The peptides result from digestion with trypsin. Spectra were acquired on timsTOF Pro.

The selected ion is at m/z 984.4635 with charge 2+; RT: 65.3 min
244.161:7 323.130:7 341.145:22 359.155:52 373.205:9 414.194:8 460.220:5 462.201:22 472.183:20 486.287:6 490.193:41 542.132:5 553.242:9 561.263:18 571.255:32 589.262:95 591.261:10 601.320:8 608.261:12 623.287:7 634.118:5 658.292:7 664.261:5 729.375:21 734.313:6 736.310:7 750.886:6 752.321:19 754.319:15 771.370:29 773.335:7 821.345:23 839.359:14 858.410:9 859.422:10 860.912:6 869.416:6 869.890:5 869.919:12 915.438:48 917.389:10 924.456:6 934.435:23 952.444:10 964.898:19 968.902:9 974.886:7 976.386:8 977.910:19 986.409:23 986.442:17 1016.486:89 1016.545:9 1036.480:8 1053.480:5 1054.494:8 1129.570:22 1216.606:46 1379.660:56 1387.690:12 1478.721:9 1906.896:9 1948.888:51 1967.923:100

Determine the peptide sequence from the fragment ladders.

For precursor m/z 984.4635 and charge 2+: neutral mass 1966.912 Da.

y series, C-terminal residue first, counted from water plus a proton (19.018):
y2 244.161: +225.143 = tentatively K + P, order unknown
y3 373.205: +129.044 = E
y4 486.287: +113.082 = L/I
y5 601.320: +115.033 = D
y? 729.375: +128.055 = tentatively Q, or A + G, order unknown
y? 858.410: +129.035 = E
y? 915.438: +57.028 = G
y? 1016.486: +101.048 = T
y? 1129.570: +113.084 = L/I
y? 1216.606: +87.036 = S
y? 1379.660: +163.054 = Y
y? 1478.721: +99.061 = V
Final y -> MH+: 489.20 = an unassigned stretch

b ladder as read from the N-terminus, with a proton (1.007) as the base:
b? 359.155: +358.148 = an unassigned stretch
b? 490.193: +131.038 = M
b? 589.262: +99.069 = V
b? 752.321: +163.059 = Y
b? 839.359: +87.038 = S
b? 952.444: +113.085 = L/I
b? 1053.480: +101.036 = T

From these steps alone: [gap 358.148]MVYSLTGE[gap 128.055]DLE[gap 225.143]. Each L may be isoleucine.

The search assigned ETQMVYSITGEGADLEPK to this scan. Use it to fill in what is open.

358.148: ETQ, 358.149 by calculation
128.055: GA, 128.059 by calculation
225.143: PK, 225.148 by calculation
Peptide mass: 1966.919 Da (calculated).

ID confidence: very strong
Ion assignments: 244.161 -> y2, 341.145 -> b3-H2O, 359.155 -> b3, 373.205 -> y3, 460.220 -> int TQMV, 462.201 -> a4, 472.183 -> b4-H2O, 486.287 -> y4, 490.193 -> b4, 561.263 -> a5, 571.255 -> b5-H2O, 589.262 -> b5, 601.320 -> y5, 729.375 -> y7, 734.313 -> b6-H2O, 752.321 -> b6, 821.345 -> b7-H2O, 839.359 -> b7, 858.410 -> y8, 860.912 -> y16-NH3 2+, 869.416 -> y16 2+, 869.919 -> y16 2+ iso1, 915.438 -> y9, 934.435 -> b8-H2O, 952.444 -> b8, 1016.486 -> y10, 1036.480 -> b9-NH3, 1053.480 -> b9, 1129.570 -> y11, 1216.606 -> y12, 1379.660 -> y13, 1478.721 -> y14, 1967.923 -> parent